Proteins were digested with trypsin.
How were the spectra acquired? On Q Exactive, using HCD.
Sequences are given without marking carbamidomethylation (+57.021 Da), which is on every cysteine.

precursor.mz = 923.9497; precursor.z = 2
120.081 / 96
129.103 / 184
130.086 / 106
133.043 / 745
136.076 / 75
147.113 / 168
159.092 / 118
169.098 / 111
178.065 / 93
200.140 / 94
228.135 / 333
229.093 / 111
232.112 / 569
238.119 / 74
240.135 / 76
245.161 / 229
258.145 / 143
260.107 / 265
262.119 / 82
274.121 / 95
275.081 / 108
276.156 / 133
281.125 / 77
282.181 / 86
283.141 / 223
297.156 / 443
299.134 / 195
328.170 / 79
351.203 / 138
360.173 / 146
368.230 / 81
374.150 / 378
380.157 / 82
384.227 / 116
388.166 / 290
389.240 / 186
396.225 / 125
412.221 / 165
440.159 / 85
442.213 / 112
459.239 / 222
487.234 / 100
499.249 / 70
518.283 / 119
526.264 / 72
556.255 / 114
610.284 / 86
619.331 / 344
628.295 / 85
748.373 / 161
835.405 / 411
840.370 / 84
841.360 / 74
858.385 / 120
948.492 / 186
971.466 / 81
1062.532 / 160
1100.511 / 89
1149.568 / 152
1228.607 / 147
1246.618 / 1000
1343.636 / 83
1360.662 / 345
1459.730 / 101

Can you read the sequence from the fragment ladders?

With a charge of 2+, the precursor at m/z 923.9497 amounts to 1845.885 Da as a neutral molecule.

y series, read from the C-terminus, starting from water plus a proton (19.018):
y1 147.113: +128.095 = K
y2 276.156: +129.043 = E
y3 389.240: +113.084 = L/I
y4 518.283: +129.043 = E
y5 619.331: +101.048 = T
y6 748.373: +129.042 = E
y7 835.405: +87.032 = S
y8 948.492: +113.087 = L/I
y9 1062.532: +114.040 = N
y10 1149.568: +87.036 = S
y11 1246.618: +97.050 = P
y12 1360.662: +114.044 = N
y13 1459.730: +99.068 = V
MH+ minus the last y ion: 387.16 = a stretch of undetermined residues

b series from the N-terminal end, starting value H+ (1.007):
b 228.135: +227.128 = a gap that may be A + R, or L/I + N, or Q + V (this step gives no order)
b 388.166: +160.031 = C(+57.02)
b 487.234: +99.068 = V

These singly charged ions give only part of the sequence: (227.128 Da)CVNPSNLSETELEK. Each L may be isoleucine.

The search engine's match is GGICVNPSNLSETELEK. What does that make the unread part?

Gap 227.128 -> GGI (227.127)
Its calculated mass is 1845.878 Da, and the precursor gives 1845.885.

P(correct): 99%
Labelled peaks: y1 147.11, y2 276.16, y3 389.24, y4 518.28, y5 619.33, y6 748.37, y7 835.41, y8 948.49, y9 1062.53, y10 1149.57, y11 1246.62, y12 1360.66, y13 1459.73, b3 228.14, b4 388.17, b5 487.23, y1-H2O 129.10, y1-NH3 130.09, y2-H2O 258.15, y11-H2O 1228.61, y12-NH3 1343.64, a3 200.14, a4 360.17, a5 459.24, internal-CV-CO 232.11, internal-CV 260.11, internal-IC 274.12, internal-NPS-H2O 281.13, internal-NPS 299.13, internal-CVN 374.15, internal-PSNL 412.22, internal-PSNLS 499.25, internal-PSNLSE 628.30, immonium C(cam) 133.04